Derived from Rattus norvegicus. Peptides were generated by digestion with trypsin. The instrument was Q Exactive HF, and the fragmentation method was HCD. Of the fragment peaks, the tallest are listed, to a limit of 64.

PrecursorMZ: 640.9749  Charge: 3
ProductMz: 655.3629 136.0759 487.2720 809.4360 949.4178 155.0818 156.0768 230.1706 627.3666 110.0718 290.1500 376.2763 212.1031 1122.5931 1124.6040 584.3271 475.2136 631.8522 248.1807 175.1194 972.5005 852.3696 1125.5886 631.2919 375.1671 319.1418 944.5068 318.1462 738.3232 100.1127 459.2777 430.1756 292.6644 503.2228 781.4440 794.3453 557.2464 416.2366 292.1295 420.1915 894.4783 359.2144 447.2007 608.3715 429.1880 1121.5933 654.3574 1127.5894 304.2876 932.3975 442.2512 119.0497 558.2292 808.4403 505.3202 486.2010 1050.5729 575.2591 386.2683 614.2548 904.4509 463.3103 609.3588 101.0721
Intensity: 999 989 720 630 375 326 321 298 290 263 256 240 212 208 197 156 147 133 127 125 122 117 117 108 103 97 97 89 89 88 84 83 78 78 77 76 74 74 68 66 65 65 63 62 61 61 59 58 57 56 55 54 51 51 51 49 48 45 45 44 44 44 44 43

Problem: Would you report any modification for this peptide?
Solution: Affirmative: a TMT 6/10/11-plex tag on the N-terminus.

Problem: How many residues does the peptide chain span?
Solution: It contains 15 residues.

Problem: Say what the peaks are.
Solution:
156.0768 → y1 +H
319.1418 → y2 +Y
447.2007 → y3 +Q
575.2591 → y4 +Q
738.3232 → y5 +Y
852.3696 → y6 +N
949.4178 → y7 +P
475.2136 → y7^2
359.2144 → b1 +[TMT6plex]-E
416.2366 → b2 +G
487.2720 → b3 +A
584.3271 → b4 +P
655.3629 → b5 +A
809.4360 → b7 +PG
972.5005 → b8 +Y
429.1880 → y3-H2O
430.1756 → y3-NH3
557.2464 → y4-H2O
558.2292 → y4-NH3
932.3975 → y7-NH3
459.2777 → a3
627.3666 → a5
781.4440 → a7
944.5068 → a8
155.0818 → int. PG
212.1031 → int. PN
292.1295 → int. YQ
318.1462 → int. PGY
375.1671 → int. YPN
420.1915 → int. YQQ
503.2228 → int. PNYQ
794.3453 → int. PNYQQY
101.0721 → imm Q
110.0718 → imm H
136.0759 → imm Y
230.1706 → tag ion

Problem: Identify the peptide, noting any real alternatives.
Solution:
- [TMT6plex]-EGAPAPGYPNYQQYH 99%

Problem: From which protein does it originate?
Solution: Translocase of inner mitochondrial membrane 17b (Timm17b, A0A8J8XD91), residues 185 to 199.

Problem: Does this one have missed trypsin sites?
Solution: There are none.